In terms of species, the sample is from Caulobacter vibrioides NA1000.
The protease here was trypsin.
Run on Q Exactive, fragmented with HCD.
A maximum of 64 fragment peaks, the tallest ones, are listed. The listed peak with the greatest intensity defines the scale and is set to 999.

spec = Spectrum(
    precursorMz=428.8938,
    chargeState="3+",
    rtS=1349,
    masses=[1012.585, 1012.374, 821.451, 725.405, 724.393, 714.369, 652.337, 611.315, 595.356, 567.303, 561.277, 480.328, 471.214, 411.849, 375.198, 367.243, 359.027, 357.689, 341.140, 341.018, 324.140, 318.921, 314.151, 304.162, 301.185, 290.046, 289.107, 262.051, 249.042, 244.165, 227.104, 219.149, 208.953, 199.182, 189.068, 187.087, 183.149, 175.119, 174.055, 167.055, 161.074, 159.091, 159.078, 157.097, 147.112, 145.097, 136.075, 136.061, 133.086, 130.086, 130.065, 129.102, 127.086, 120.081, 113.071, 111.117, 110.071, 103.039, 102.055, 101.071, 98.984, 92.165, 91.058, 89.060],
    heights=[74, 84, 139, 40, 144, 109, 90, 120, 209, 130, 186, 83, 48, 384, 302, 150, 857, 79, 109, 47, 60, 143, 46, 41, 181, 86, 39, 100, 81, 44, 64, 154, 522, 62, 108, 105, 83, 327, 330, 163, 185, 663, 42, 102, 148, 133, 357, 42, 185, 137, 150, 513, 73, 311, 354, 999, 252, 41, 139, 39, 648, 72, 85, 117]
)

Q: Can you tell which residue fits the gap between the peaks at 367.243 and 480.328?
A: Here the gap is 113.085, a match for leucine or isoleucine (L/I) with its residue mass of 113.084.

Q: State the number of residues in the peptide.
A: 10 amino acid residues.

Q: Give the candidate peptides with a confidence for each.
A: RPILDEWAER (prob. 99%)

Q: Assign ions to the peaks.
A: [(102.055, "Imm-E"), (159.091, "Imm-W"), (175.119, "y1"), (304.162, "y2"), (367.243, "b3"), (375.198, "y3"), (480.328, "b4"), (561.277, "y4"), (595.356, "b5"), (724.393, "b6")]

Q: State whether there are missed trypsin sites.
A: There are none.